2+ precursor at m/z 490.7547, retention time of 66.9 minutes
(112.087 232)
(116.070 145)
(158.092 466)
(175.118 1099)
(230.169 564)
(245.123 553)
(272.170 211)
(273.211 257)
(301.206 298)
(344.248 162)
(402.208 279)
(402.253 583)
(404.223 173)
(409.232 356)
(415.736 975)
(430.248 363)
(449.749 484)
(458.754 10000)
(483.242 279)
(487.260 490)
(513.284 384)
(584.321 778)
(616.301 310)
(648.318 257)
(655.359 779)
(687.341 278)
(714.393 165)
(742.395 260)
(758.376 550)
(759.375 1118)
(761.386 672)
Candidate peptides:
- (+229.16)-AEM(+15.99)AASR [confident, 99%]
PTMs: a TMT 6/10/11-plex tag on the N-terminus and oxidation on M3 | Molecular formula: C36[13C]4H70N11[15N]O14S | Calculated mass: 979.4960 Da | Error: -1.1 ppm | Intensity explained: 76% | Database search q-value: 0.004 | From protein: adenylate kinase (CHLRE_12g519950v5, A0A2K3D425) | Position in protein: 1173-1179 | Taxon: Chlamydomonas reinhardtii | Neutral mass: 979.495 Da | Residues whose order the peaks leave open: A5-S6
What each peak is: 175.12 [y1]; 404.22 [y4]; 301.21 [b1]; 430.25 [b2]; 648.32 [b4]; 158.09 [y1-NH3]; 245.12 [y2-NH3]; 487.26 [y5-CH4SO]; 616.30 [y6-CH4SO]; 513.28 [b3-CH4SO]; 584.32 [b4-CH4SO]; 655.36 [b5-CH4SO]; 742.40 [b6-CH4SO]; 273.21 [a1]; 402.25 [a2]; 458.75 [prec-CH4SO++]; 112.09 [R-NH3 immonium]; 230.17 [tag ion]

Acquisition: Sample from Chlamydomonas reinhardtii. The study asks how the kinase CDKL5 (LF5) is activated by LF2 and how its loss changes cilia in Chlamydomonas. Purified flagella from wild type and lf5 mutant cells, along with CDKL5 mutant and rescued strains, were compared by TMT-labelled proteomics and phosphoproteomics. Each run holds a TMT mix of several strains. Flagella proteins separated by SDS-PAGE, in-gel trypsin digestion, TMT 6-plex labelling, high-pH reversed-phase fractionation (8 fractions) or Fe-NTA phosphopeptide enrichment; nanoLC C18 on Q Exactive Plus or Orbitrap Fusion. Conditions of this sample: method: TMT 6-plex, Q Exactive Plus. Digestion: trypsin. Peptide fragmentation: HCD.